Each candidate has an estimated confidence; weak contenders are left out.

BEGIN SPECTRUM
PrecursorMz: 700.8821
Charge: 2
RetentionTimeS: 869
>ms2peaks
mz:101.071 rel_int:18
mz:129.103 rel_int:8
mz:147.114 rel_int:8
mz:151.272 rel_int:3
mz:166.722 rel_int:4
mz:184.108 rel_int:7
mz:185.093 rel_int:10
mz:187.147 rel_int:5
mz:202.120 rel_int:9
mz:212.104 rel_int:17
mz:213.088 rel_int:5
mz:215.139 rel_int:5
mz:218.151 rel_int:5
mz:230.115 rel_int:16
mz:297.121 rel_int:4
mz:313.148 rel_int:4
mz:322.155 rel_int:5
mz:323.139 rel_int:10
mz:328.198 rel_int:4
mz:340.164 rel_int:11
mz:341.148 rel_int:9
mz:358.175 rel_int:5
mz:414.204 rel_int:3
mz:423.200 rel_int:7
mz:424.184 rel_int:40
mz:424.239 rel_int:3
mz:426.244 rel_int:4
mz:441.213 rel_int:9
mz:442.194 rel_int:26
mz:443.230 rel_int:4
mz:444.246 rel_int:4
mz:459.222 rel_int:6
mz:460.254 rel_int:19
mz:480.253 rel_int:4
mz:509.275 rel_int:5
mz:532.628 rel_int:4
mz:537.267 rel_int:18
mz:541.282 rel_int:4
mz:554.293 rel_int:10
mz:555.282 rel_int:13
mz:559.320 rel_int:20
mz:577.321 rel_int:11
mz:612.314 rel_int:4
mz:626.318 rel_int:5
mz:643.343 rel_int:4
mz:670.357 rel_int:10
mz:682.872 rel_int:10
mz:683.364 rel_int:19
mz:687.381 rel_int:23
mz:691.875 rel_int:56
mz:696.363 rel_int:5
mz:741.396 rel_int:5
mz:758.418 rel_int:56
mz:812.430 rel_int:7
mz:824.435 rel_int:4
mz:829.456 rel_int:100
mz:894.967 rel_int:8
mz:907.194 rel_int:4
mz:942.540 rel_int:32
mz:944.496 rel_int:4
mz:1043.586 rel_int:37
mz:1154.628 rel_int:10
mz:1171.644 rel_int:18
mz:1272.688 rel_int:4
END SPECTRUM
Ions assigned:
a1 101.071
y1-H2O 129.103
y1 147.114
internal TL-CO 187.147
a2 202.120
b2-H2O 212.104
b2-NH3 213.088
internal TL 215.139
y2 218.151
b2 230.115
y3-H2O 328.198
b3-H2O 340.164
b3-NH3 341.148
b3 358.175
b4-H2O 441.213
b4-NH3 442.194
y4-NH3 443.230
internal TQTL 444.246
b4 459.222
y4 460.254
b5-H2O 554.293
b5-NH3 555.282
y5 559.320
y11-H2O^2 577.321
b6-NH3 626.318
b6 643.343
y6-NH3 670.357
y6 687.381
precursor-H2O^2 691.875
b7-H2O 696.363
y7-NH3 741.396
y7 758.418
y8-NH3 812.430
b8-H2O 824.435
y8 829.456
y9 942.540
y10 1043.586
y11-NH3 1154.628
y11 1171.644
y12 1272.688
Suggested sequence: QTQTLAAQVNQAK
Confidence: 0.99
Mods: none
Chemical formula: C58H101N19O21
Theoretical neutral mass: 1399.7419 Da
Matched intensity: 77%
Observed mass: 1399.750 Da
Stretches of unproven order: N10-Q11

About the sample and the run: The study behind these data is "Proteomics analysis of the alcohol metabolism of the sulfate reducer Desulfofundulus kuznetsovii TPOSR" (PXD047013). Origin (species): Desulfofundulus sp. TPOSR. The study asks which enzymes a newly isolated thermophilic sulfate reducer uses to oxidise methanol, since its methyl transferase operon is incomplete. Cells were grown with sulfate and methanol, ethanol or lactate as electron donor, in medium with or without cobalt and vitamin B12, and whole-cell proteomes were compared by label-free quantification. Conditions of this sample: strain: TPOSR (DSM 110707); genome: GCF_011393055.1; material: cells; treatment: lactate (20 mM) as electron donor; time: mid-exponential phase. Protease used: trypsin. Acquisition: HCD on Orbitrap Exploris 480.